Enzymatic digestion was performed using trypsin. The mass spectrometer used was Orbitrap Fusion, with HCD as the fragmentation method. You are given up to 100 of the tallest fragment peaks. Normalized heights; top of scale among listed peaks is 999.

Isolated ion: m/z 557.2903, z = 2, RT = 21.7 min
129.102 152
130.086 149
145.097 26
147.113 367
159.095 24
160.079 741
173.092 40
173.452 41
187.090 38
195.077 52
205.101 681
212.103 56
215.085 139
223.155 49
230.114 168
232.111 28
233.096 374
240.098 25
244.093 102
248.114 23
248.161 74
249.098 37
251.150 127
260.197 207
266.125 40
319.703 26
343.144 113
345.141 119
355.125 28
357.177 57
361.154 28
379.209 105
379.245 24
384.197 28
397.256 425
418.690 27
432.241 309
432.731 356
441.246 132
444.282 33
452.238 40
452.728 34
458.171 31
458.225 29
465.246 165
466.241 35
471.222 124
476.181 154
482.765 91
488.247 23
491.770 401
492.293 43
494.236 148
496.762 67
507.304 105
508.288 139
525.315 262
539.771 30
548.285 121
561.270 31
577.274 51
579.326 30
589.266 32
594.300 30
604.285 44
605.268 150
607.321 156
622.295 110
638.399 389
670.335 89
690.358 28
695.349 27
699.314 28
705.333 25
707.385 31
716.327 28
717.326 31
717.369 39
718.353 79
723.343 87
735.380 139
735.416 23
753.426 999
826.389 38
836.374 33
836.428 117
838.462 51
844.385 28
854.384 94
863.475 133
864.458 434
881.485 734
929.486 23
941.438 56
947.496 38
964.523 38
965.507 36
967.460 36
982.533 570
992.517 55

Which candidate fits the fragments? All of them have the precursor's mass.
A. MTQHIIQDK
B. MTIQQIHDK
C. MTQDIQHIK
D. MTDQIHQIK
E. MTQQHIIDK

Answer: C

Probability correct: 0.99
Peak assignments:
129.10: y1-H2O
130.09: y1-NH3
147.11: y1
205.10: a2
212.10: internal TQ-H2O
215.09: b2-H2O
223.16: internal HI-CO
230.11: internal TQ
233.10: b2
244.09: internal QD
251.15: internal HI
260.20: y2
266.13: internal QH
319.70: y5++
343.14: b3-H2O
345.14: internal TQD
357.18: internal QDI
361.15: b3
379.21: internal IQH
379.25: y3-H2O
397.26: y3
418.69: b7-H2O++
432.24: y7-H2O++
432.73: y7-NH3++
441.25: y7++
458.17: b4-H2O
458.23: internal TQDI
476.18: b4
482.77: y8-H2O++
491.77: y8++
492.29: internal IQHI
494.24: internal DIQH
507.30: y4-H2O
508.29: y4-NH3
525.32: y4
548.29: precursor-H2O++
561.27: a5
589.27: b5
638.40: y5
699.31: b6-H2O
717.33: b6
735.42: y6-H2O
753.43: y6
826.39: a7
836.37: b7-H2O
854.38: b7
863.48: y7-H2O
864.46: y7-NH3
881.49: y7
964.52: y8-H2O
965.51: y8-NH3
967.46: b8
982.53: y8